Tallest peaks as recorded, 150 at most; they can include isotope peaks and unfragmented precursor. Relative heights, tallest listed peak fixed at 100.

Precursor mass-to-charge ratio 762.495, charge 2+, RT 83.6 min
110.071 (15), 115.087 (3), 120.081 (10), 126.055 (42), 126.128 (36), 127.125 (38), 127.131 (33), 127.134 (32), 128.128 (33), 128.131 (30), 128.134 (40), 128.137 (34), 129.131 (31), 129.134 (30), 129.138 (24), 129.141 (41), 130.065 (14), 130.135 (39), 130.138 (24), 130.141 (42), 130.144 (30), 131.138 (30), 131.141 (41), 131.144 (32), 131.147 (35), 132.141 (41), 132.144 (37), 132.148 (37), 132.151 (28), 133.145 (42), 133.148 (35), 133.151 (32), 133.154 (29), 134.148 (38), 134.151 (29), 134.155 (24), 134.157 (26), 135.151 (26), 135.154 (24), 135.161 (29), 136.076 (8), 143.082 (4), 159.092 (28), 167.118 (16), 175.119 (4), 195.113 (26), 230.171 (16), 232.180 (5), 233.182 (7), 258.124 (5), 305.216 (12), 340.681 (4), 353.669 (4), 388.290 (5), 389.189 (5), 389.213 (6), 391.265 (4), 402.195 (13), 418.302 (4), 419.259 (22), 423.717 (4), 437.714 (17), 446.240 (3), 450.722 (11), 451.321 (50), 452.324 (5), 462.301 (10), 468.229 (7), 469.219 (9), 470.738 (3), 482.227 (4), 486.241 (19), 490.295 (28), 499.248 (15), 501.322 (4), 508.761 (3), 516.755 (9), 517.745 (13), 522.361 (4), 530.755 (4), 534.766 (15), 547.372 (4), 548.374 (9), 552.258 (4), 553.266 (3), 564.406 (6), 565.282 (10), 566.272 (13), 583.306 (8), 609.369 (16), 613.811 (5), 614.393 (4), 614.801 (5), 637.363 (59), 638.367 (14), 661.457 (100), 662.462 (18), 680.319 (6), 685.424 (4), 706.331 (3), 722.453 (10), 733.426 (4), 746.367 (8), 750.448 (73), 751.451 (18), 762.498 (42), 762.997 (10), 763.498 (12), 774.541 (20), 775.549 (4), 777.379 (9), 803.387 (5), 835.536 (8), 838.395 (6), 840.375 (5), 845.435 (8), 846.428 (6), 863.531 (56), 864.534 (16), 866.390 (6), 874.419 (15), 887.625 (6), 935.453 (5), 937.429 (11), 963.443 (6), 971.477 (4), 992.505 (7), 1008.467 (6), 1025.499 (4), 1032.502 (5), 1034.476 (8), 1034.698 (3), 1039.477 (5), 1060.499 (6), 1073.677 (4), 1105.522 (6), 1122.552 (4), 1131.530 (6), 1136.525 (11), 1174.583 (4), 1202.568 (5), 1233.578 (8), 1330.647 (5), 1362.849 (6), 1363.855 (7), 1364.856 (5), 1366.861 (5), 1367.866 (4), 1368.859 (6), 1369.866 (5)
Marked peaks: 451.321 y1 +K(+304.21); 564.406 y2 +I; 661.457 y3 +P; 774.541 y4 +L; 887.625 y5 +L; 1034.698 y6 +F; 419.259 b1 +(+304.21)-N; 490.295 b2 +A; 637.363 b3 +F; 750.448 b4 +L; 863.531 b5 +L; 1073.677 b7 +PI; 547.372 y2-NH3; 733.426 b4-NH3; 391.265 a1; 462.301 a2; 609.369 a3; 722.453 a4; 835.536 a5; 762.498 p²⁺; 120.081 F immonium; 305.216 intact tag; 126.128 reporter ion; 127.125 reporter ion; 127.131 reporter ion; 127.134 reporter ion; 128.128 reporter ion; 128.131 reporter ion; 128.134 reporter ion; 128.137 reporter ion; 129.131 reporter ion; 129.134 reporter ion; 129.138 reporter ion; 129.141 reporter ion; 130.135 reporter ion; 130.138 reporter ion; 130.141 reporter ion; 130.144 reporter ion; 131.138 reporter ion; 131.141 reporter ion; 131.144 reporter ion; 131.147 reporter ion; 132.141 reporter ion; 132.144 reporter ion; 132.148 reporter ion; 132.151 reporter ion; 133.145 reporter ion; 133.148 reporter ion; 133.151 reporter ion; 133.154 reporter ion; 134.148 reporter ion; 134.151 reporter ion; 134.155 reporter ion; 134.157 reporter ion; 135.151 reporter ion; 135.154 reporter ion; 135.161 reporter ion; 452.324 y1 13C; 638.367 b3 13C; 662.462 y3 13C; 751.451 b4 13C; 762.997 p²⁺ 13C; 763.498 p²⁺ 13C2; 775.549 y4 13C; 864.534 b5 13C
Proposed sequence: (+304.21)-NAFLLPIK(+304.21)
Match probability: 99%
Modifications: a TMTpro tag on the N-terminus and a TMTpro tag on K8
Theoretical neutral mass: 1522.9732 Da
Intensity explained: 73%
Bonds covered: 7 of 7
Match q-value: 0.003
Protein match: GMP synthase [glutamine-hydrolyzing] (GMPS, P49915)
Position in protein: 508-515
Organism: Homo sapiens
Observed mass: 1522.975 Da
Termini: one end was not made by the enzyme
Residues the ladder does not order: none

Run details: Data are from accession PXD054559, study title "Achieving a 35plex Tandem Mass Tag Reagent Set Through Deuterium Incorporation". The sample is from Homo sapiens. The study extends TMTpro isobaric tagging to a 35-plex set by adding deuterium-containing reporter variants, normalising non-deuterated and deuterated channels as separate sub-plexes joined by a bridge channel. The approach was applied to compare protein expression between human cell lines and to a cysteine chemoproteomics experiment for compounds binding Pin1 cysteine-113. Conditions of this sample: material: cells. The digestion used trypsin. Peptide fragmentation: HCD.